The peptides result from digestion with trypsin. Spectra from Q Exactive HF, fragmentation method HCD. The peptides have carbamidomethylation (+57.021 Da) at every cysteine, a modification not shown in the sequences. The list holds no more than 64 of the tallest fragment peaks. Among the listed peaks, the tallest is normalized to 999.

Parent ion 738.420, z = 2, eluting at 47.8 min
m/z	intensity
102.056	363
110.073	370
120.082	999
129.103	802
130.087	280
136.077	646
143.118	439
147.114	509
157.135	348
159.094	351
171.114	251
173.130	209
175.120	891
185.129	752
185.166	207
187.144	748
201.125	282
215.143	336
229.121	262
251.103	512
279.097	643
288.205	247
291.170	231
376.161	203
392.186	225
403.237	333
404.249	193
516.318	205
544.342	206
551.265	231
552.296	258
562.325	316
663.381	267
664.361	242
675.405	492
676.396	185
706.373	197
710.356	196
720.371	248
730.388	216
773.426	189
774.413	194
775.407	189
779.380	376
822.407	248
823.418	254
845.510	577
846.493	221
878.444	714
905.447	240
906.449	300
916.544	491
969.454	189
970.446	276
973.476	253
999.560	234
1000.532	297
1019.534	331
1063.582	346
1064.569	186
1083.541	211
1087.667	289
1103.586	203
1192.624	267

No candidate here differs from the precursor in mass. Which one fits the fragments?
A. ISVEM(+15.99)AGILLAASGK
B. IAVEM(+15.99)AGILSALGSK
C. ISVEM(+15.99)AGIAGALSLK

Best fit: B

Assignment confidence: very strong
Ion assignments:
102.056 → imm(E)
129.103 → y1-H2O
130.087 → y1-NH3
147.114 → y1
157.135 → a2
185.129 → b2
291.170 → y3
404.249 → y4
562.325 → y6
675.405 → y7
845.510 → y9
916.544 → y10
1063.582 → y11
1192.624 → y12